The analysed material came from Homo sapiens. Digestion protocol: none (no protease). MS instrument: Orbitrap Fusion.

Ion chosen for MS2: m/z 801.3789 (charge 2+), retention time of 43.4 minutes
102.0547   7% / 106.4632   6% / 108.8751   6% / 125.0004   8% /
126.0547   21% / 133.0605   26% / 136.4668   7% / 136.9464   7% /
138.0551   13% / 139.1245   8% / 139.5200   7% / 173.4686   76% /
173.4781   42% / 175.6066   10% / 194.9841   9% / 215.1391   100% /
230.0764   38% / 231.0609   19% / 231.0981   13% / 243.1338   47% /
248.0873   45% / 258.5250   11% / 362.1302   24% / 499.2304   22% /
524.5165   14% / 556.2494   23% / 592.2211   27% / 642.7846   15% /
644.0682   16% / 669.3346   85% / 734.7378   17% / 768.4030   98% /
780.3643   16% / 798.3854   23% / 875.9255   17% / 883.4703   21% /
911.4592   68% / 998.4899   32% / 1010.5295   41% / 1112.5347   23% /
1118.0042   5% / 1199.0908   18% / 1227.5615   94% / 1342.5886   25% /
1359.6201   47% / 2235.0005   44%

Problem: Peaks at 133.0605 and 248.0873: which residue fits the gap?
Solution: A residue mass of 115.0269, that of aspartate (D), matches the observed gap of 115.0268.

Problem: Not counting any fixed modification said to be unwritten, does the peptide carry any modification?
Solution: No modification to report.

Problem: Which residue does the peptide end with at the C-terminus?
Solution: Asparagine [N].

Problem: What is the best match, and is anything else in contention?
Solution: LEPTYHGIVTENDN (almost certain, 99%)

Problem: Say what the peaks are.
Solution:
| m/z | ion |
|---|---|
| 133.0605 | y1 |
| 248.0873 | y2 |
| 362.1302 | y3 |
| 592.2211 | y5 |
| 1359.6201 | y12 |
| 243.1338 | b2 |
| 911.4592 | b8 |
| 1010.5295 | b9 |
| 230.0764 | y2-18 |
| 231.0609 | y2-17 |
| 1342.5886 | y12-17 |
| 780.3643 | b7-18 |
| 215.1391 | a2 |
| 883.4703 | a8 |
| 231.0981 | TE internal |
| 499.2304 | PTYH internal |
| 556.2494 | PTYHG internal |
| 669.3346 | PTYHGI internal |
| 102.0547 | imm(E) |

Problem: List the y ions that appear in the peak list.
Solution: y1, y2, y3, y5 and y12.

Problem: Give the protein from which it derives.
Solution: Calsyntenin-1 (CLSTN1, O94985), residues 38 to 51.

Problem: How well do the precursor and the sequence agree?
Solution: Theoretical m/z 801.3757; mass error +4.0 ppm.